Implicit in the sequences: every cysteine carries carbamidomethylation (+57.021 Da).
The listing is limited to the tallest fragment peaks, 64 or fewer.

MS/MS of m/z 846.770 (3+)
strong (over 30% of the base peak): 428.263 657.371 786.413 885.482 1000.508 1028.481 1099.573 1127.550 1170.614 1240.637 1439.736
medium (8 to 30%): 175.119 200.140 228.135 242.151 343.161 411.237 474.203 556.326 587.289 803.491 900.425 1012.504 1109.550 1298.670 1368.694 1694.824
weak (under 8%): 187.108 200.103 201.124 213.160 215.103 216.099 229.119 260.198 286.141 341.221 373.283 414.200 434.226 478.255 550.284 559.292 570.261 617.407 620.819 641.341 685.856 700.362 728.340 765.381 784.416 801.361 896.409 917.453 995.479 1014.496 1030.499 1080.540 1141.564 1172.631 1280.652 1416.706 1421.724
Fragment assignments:
| m/z | ion |
|---|---|
| 175.12 | y1 |
| 428.26 | y4 |
| 556.33 | y5 |
| 657.37 | y6 |
| 786.41 | y7 |
| 885.48 | y8 |
| 1000.51 | y9 |
| 1099.57 | y10 |
| 1170.61 | y11 |
| 1298.67 | y12 |
| 228.14 | b2 |
| 343.16 | b3 |
| 728.34 | b6 |
| 900.43 | b8 |
| 1028.48 | b9 |
| 1127.55 | b10 |
| 1240.64 | b11 |
| 620.82 | b11++ |
| 1368.69 | b12 |
| 1439.74 | b13 |
| 411.24 | y4-NH3 |
| 1280.65 | y12-H2O |
| 1109.55 | b10-H2O |
| 1421.72 | b13-H2O |
| 200.14 | a2 |
| 187.11 | int. VD-CO |
| 200.10 | int. AQ |
| 201.12 | int. ID-CO |
| 213.16 | int. VL |
| 215.10 | int. VD |
| 229.12 | int. ID |
| 242.15 | int. LQ |
| 286.14 | int. AVD |
| 341.22 | int. QVL |
| 414.20 | int. QAVD |
Top hit: NIDTFHTAQVLQAVDVETQPGVR (prob. 0.99)
Elemental formula: C110H176N32O37
Explained intensity: 80%
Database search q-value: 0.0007
Organism: Enterobacter cloacae
Order not fixed by the main ion series: N1-I2, T4-H6, T7-A8, P20-V22

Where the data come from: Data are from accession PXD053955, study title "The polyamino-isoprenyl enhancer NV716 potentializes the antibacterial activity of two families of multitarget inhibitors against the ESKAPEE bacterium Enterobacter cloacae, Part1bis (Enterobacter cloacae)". Biological source: Enterobacter cloacae. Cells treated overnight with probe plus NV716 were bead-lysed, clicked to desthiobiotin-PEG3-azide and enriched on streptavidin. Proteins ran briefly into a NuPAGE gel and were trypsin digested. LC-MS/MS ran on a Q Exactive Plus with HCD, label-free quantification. Digest: trypsin. Acquired on Q Exactive Plus. Fragment peaks have been charge-reduced to 1+ wherever their charge could be determined.